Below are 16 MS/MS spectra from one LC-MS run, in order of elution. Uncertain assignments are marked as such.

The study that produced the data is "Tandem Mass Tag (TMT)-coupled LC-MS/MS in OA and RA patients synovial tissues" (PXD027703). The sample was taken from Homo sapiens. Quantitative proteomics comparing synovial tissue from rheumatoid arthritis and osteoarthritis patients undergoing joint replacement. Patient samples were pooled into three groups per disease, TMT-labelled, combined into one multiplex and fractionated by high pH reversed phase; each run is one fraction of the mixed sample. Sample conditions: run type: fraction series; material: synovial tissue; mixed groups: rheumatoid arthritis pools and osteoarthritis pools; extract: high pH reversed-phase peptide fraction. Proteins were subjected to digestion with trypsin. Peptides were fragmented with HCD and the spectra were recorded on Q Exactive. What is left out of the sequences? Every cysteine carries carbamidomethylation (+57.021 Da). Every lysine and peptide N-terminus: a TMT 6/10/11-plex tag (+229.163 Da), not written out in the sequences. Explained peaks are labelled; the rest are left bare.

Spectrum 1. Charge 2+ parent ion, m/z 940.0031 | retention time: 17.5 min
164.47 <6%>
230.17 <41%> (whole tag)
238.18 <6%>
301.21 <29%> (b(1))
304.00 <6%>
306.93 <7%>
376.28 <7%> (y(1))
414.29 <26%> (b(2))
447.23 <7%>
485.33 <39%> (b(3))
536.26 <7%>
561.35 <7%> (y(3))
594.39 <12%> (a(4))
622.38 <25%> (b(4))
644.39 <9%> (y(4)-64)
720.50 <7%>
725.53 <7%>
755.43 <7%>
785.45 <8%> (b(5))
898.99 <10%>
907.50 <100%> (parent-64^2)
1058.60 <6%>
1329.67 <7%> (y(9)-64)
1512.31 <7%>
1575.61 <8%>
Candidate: AIAHYEQQM[+15.9949]GQK selected as M+1
Match confidence: 98%
Other contenders: n/a
Mods: oxidation on M9; Intensity explained: 77%

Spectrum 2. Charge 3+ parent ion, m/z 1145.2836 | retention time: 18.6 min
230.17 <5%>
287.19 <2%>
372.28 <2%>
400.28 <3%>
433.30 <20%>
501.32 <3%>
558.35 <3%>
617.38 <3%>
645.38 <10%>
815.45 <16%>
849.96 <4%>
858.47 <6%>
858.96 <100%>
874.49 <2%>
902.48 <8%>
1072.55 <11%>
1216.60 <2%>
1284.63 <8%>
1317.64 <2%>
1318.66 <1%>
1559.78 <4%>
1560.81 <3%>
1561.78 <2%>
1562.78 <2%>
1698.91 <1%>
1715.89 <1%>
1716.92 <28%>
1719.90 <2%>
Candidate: no peptide assigned

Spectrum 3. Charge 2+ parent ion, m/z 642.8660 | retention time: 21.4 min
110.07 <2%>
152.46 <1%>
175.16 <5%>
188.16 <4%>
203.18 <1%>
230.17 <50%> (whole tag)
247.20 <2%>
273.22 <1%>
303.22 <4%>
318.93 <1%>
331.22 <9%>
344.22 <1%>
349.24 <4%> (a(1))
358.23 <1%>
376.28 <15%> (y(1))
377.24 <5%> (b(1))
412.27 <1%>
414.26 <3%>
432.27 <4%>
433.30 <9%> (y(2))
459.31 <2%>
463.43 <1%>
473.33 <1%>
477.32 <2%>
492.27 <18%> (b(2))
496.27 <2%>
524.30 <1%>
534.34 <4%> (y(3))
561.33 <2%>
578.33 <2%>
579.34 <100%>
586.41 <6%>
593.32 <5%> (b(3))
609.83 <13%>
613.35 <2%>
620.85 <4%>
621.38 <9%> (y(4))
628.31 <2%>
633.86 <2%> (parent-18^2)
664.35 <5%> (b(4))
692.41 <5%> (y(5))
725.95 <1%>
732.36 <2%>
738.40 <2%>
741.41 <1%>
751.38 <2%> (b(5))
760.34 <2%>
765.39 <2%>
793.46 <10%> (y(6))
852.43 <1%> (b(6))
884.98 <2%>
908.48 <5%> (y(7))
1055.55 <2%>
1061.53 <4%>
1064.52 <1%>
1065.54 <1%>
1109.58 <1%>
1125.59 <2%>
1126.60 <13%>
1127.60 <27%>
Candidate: FDTASTGK
Match confidence: 99%
Other contenders: n/a
Mods: only the fixed ones; Intensity explained: 38%

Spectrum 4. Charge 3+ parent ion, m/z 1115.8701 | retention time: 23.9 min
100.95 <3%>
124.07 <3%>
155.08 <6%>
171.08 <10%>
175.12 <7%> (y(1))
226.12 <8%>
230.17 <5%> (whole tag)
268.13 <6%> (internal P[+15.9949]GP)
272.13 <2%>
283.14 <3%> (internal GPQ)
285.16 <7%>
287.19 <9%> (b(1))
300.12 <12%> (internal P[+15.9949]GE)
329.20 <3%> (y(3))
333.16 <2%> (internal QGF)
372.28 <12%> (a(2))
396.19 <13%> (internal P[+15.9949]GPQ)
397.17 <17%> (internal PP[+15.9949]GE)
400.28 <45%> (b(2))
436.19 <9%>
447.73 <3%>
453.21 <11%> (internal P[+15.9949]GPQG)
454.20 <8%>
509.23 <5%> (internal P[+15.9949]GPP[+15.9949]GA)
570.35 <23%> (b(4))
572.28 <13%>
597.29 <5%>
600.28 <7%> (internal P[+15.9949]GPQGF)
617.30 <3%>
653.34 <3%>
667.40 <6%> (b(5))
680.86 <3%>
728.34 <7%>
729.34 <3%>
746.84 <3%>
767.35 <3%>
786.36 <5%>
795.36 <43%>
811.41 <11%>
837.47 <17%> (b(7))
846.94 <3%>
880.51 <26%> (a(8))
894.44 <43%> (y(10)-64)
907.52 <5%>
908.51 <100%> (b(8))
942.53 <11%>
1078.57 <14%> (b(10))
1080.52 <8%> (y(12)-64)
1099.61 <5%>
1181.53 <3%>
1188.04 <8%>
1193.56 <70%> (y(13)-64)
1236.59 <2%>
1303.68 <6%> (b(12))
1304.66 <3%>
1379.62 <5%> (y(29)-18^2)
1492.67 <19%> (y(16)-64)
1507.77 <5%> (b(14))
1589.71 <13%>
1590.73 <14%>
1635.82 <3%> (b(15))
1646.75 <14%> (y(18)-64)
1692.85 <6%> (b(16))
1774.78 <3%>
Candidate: GLP[+15.9949]GPP[+15.9949]GAP[+15.9949]GPQGFQGPP[+15.9949]GEP[+15.9949]GEP[+15.9949]GASGPM[+15.9949]GPR
Match confidence: 25%
Other contenders: GLP[+15.9949]GPP[+15.9949]GAP[+15.9949]GPQGFQGP[+15.9949]P[+15.9949]GEP[+15.9949]GEP[+15.9949]GASGPMGPR, 10%; another sequence or form, 65%
The peaks do not settle the modification site.

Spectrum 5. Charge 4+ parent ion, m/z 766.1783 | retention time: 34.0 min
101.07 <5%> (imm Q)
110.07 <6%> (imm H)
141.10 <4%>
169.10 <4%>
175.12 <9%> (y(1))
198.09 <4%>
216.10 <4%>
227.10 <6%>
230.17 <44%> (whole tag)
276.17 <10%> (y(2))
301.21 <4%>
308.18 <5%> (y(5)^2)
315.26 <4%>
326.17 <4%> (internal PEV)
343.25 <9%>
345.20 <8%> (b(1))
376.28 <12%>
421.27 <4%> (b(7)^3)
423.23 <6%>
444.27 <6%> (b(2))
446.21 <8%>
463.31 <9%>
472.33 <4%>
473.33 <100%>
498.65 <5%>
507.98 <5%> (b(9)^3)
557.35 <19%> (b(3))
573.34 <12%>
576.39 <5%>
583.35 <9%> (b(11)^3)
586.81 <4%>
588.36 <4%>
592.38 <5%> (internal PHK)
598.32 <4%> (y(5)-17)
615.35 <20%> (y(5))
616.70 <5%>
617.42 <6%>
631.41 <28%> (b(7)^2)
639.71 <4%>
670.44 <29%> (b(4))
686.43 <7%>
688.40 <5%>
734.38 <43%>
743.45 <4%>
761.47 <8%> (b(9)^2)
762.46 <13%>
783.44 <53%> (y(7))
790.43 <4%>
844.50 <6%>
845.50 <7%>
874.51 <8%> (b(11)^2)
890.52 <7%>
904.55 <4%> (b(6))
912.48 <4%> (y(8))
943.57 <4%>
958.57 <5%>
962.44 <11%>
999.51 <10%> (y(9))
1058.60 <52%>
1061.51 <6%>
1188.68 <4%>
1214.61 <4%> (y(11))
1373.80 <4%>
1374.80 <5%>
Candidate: DVLLPHKPYPEVSQSEPAPLETR selected as M+1
Match confidence: 99%
Other contenders: n/a
Mods: only the fixed ones; Intensity explained: 43%

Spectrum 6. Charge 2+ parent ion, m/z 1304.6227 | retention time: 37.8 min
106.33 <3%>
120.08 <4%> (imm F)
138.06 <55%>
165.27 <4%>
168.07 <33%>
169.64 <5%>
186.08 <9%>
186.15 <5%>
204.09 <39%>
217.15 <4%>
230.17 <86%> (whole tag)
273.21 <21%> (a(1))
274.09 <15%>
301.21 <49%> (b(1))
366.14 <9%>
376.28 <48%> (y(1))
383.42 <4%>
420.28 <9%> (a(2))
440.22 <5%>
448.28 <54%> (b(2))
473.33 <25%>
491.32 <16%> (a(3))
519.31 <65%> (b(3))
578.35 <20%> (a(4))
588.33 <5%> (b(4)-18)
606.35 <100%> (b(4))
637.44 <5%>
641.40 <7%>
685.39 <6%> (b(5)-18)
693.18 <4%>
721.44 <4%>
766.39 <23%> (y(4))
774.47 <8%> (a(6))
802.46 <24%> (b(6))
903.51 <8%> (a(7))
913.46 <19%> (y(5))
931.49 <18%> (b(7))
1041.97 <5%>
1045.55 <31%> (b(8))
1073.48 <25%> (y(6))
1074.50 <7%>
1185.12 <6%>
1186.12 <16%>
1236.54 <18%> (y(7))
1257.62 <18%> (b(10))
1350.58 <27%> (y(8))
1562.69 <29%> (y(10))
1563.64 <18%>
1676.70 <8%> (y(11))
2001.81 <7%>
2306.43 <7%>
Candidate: AFASPVENPDNYCFCTEK selected as M+1
Match confidence: 99%
Other contenders: n/a
Mods: only the fixed ones; Intensity explained: 71%

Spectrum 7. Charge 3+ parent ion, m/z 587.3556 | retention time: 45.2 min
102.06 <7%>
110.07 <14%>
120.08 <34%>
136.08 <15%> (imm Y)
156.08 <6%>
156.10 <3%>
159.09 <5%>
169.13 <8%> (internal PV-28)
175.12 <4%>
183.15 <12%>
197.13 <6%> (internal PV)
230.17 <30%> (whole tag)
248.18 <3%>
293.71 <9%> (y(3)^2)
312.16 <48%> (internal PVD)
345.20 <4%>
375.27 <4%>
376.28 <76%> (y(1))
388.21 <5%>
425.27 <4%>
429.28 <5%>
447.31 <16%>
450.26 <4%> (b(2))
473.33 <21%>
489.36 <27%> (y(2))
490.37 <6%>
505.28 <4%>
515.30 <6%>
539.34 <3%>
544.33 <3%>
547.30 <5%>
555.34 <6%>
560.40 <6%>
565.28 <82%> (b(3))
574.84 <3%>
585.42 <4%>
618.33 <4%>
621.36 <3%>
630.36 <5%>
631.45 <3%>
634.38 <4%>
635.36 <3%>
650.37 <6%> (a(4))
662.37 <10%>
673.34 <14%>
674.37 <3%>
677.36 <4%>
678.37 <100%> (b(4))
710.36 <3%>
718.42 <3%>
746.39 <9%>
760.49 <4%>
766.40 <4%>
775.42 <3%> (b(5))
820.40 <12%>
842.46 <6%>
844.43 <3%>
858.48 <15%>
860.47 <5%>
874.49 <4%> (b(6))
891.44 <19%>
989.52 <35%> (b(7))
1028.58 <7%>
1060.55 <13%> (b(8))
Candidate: GYDLPVDAIPIK selected as M+1
Match confidence: 99%
Other contenders: n/a
Mods: only the fixed ones; Intensity explained: 58%

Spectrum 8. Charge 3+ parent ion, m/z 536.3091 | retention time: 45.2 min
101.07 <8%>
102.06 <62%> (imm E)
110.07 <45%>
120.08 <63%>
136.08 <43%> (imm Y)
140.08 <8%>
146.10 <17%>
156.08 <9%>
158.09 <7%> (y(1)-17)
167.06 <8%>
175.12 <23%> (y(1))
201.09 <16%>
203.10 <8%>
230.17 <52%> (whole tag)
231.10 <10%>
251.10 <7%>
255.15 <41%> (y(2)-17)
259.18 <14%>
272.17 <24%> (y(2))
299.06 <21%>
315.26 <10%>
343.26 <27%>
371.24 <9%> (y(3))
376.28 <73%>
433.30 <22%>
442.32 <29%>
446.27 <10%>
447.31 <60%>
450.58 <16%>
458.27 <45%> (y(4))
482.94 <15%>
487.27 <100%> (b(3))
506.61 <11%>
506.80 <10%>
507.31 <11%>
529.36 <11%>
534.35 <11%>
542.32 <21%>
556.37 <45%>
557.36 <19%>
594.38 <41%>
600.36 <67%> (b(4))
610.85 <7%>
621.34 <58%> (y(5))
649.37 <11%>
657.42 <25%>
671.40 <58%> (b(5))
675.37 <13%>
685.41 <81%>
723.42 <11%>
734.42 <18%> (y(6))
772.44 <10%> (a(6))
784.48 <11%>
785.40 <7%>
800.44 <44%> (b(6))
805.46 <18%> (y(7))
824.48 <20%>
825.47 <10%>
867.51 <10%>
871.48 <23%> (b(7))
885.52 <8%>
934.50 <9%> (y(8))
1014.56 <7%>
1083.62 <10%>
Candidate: AADIAEALYSVPR selected as M+2
Match confidence: 90%
Other contenders: n/a
Mods: only the fixed ones; Intensity explained: 44%

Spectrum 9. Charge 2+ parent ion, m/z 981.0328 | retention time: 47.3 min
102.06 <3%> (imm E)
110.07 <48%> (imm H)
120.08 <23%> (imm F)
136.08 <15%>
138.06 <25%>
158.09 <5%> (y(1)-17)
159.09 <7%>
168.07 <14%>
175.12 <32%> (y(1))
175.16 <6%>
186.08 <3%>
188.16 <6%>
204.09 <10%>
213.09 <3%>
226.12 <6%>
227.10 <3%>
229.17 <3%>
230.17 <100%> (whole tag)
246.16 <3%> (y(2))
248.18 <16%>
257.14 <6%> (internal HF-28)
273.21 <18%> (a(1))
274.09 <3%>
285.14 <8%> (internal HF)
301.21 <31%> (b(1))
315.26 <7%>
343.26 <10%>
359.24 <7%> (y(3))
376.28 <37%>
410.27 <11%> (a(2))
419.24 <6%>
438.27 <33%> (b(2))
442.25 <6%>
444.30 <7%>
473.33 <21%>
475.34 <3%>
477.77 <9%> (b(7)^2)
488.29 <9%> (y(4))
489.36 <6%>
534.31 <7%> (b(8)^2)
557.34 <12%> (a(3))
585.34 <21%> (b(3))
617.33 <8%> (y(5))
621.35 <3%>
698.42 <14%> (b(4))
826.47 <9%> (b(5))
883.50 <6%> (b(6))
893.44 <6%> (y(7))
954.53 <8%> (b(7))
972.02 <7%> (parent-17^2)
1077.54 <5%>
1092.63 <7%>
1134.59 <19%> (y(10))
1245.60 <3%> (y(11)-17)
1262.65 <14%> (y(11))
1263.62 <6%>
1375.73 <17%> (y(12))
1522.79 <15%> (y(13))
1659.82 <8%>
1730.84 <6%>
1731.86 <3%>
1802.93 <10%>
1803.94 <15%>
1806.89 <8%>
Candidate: AHFLQGALFEEELAR selected as M+1
Match confidence: 99%
Other contenders: n/a
Mods: only the fixed ones; Intensity explained: 64%

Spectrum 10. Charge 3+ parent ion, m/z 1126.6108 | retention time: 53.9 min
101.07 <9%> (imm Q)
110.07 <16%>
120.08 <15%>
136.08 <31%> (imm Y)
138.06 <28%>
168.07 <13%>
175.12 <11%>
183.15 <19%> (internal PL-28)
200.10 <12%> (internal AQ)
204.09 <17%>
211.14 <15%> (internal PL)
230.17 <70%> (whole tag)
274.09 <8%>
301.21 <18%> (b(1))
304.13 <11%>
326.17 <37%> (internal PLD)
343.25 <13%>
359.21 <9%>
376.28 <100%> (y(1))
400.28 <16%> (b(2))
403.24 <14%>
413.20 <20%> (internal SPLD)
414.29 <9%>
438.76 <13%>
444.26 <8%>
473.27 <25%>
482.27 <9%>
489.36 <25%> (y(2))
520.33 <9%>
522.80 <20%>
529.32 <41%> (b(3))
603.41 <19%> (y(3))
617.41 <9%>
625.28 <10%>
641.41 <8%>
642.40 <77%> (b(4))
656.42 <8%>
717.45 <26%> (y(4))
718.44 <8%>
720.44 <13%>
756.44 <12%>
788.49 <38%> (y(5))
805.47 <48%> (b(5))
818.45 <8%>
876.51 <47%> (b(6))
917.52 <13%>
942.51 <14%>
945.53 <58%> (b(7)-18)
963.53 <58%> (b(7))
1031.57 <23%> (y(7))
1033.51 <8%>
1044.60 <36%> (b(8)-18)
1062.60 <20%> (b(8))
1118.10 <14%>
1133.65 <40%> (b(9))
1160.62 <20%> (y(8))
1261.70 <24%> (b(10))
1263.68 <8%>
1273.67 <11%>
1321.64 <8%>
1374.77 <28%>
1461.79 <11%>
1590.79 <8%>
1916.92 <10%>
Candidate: AVEIYASVAQLSPLDSETLENEANNIK selected as M+1
Match confidence: 99%
Other contenders: n/a
Mods: only the fixed ones; Intensity explained: 67%

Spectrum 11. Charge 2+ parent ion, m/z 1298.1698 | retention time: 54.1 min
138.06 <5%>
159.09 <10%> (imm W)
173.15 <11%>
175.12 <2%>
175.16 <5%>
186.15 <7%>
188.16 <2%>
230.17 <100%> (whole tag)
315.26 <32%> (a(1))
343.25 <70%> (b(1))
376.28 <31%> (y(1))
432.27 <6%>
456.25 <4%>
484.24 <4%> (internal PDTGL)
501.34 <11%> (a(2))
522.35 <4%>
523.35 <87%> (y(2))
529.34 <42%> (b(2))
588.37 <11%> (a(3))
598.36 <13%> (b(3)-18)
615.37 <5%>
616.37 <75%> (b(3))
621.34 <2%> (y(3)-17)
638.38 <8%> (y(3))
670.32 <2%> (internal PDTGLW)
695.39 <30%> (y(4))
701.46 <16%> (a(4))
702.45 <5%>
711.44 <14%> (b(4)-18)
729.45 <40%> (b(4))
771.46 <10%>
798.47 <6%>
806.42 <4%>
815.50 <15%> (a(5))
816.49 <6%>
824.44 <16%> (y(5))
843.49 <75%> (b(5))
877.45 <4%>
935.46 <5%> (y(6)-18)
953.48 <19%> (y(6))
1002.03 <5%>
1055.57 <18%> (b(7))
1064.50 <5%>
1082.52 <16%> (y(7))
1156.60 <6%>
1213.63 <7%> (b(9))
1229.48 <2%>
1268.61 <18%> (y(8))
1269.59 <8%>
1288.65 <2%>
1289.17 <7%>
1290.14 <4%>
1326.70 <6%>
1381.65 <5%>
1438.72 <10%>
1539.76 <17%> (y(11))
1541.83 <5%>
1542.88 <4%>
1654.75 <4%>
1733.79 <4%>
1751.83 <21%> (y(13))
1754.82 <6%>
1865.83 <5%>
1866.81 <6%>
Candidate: LWSLNPDTGLWEEEGDFK selected as M+1
Match confidence: 99%
Other contenders: n/a
Mods: only the fixed ones; Intensity explained: 82%

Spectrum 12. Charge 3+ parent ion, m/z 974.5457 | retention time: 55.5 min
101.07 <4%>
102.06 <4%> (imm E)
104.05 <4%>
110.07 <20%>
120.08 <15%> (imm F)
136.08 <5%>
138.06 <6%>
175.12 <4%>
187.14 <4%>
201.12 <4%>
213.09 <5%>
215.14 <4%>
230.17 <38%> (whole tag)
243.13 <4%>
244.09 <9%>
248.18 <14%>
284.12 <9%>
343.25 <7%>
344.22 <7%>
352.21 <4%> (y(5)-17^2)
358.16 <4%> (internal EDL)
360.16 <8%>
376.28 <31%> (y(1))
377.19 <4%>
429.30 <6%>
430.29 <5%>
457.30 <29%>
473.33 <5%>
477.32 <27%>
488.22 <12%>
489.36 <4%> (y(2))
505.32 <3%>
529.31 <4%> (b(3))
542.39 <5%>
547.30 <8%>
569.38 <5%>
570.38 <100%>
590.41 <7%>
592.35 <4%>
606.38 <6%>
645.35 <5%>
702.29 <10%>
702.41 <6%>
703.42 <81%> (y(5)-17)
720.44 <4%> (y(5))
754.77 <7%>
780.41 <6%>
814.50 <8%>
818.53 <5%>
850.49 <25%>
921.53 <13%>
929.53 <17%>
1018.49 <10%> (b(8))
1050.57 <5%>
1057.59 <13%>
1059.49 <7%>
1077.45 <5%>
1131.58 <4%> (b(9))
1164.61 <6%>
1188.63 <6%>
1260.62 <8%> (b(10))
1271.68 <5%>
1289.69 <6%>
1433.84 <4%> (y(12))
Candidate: GIETGSEDLEILPN[+0.9840]GLAFISSGLK selected as M+2
Match confidence: 40%
Other contenders: GIETGSEDLEILPNGLAFISSGLK selected as M+3, 5%; another sequence or form, 55%
The extra dalton could be deamidation or an isotope peak.

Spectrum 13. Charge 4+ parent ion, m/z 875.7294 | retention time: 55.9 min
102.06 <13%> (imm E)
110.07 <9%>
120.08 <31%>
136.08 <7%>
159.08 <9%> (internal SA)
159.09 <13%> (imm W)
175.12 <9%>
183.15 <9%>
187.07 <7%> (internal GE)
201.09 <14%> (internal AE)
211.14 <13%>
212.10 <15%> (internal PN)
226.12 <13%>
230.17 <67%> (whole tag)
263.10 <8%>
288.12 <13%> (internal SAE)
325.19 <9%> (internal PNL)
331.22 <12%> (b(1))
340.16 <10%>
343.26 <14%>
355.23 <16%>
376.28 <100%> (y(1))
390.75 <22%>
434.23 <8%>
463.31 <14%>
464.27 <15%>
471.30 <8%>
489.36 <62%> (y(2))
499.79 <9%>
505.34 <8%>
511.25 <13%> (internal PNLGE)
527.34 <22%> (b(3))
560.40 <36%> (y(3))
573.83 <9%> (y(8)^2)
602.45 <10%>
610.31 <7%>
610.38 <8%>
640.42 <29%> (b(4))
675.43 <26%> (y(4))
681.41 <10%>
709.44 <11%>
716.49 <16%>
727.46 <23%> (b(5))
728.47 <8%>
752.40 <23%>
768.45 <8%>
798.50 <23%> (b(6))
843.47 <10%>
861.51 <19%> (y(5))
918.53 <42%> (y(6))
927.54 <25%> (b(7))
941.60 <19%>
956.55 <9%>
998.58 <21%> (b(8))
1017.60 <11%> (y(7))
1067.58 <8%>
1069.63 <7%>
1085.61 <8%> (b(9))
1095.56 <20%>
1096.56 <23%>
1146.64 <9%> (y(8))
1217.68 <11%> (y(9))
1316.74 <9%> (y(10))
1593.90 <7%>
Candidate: TPVLSAEASTGETPNLGEVVVAEVGWDALK selected as M+2
Match confidence: 95%
Other contenders: n/a
Mods: only the fixed ones; Intensity explained: 61%

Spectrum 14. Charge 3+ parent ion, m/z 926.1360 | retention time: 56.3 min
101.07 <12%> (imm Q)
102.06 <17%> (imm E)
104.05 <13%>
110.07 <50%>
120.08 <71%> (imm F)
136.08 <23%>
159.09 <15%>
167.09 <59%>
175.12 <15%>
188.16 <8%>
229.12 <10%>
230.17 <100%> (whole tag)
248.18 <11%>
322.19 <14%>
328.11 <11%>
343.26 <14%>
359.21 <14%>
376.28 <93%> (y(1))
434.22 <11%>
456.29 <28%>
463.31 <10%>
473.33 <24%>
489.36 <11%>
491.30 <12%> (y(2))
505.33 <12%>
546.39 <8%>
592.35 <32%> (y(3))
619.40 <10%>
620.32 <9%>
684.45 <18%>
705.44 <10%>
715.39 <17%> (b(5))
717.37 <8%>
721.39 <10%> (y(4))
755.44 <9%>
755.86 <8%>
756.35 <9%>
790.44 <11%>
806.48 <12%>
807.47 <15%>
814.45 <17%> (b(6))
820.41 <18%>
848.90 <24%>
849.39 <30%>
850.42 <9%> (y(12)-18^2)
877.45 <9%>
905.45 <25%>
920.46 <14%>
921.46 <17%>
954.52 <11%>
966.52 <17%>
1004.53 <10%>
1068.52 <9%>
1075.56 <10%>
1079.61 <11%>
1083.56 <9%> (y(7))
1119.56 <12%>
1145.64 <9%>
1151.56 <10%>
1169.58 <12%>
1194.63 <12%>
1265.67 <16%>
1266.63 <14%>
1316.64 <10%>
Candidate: ALADDVVGSVLDCFSFQETDK selected as M+2
Match confidence: 75%
Other contenders: ALADDVVGSVLDCFSFQ[+0.9840]ETDK selected as M+1, 5%; another sequence or form, 20%
The extra dalton could be deamidation or an isotope peak.

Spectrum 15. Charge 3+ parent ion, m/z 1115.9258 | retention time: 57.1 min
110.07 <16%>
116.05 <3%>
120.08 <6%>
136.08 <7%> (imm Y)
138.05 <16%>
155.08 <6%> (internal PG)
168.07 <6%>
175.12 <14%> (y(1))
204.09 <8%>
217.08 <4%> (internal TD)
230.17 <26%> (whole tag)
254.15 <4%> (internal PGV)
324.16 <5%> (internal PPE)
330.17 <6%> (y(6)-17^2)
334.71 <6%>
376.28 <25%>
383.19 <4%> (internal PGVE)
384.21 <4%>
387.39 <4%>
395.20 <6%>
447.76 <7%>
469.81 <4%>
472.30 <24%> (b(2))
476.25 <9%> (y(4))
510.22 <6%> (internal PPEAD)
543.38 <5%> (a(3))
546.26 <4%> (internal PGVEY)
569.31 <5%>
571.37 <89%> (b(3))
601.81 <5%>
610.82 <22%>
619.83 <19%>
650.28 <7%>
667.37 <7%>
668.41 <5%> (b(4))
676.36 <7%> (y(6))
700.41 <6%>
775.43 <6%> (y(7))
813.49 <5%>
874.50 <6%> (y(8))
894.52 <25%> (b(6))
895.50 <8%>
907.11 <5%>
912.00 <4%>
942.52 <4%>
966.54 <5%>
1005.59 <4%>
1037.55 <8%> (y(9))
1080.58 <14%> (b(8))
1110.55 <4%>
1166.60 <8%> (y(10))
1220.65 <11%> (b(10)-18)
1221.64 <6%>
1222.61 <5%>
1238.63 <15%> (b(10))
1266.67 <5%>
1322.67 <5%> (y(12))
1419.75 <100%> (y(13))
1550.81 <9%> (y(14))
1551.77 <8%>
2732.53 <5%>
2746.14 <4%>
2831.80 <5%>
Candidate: LEVPPEADGTLLTDLMPGVEYVVTVTAER selected as M+2
Match confidence: 99%
Other contenders: n/a
Mods: only the fixed ones; Intensity explained: 63%

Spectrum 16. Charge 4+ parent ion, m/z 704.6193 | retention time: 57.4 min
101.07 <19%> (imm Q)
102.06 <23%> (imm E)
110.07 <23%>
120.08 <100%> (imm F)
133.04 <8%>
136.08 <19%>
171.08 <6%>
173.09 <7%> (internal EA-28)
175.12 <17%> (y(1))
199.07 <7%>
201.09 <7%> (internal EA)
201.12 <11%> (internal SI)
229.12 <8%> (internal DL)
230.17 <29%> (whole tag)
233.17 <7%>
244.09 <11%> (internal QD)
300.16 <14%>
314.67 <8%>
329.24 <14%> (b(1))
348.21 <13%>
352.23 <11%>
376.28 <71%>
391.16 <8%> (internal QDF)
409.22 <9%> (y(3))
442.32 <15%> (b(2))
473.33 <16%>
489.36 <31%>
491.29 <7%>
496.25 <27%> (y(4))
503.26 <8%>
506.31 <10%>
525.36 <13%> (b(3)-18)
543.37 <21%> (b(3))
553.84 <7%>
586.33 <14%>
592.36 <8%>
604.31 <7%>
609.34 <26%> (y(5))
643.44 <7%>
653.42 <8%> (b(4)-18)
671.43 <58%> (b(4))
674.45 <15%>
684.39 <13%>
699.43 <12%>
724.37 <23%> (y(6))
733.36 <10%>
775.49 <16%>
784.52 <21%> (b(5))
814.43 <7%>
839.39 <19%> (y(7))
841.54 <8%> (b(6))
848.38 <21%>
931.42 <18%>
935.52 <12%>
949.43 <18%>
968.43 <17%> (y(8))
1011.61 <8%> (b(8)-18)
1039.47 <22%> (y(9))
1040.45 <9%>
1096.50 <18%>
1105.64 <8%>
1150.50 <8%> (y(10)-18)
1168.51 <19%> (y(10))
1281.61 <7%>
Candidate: VLTQIGTSIQDFIEAEDDLSSFR selected as M+2
Match confidence: 98%
Other contenders: n/a
Mods: only the fixed ones; Intensity explained: 54%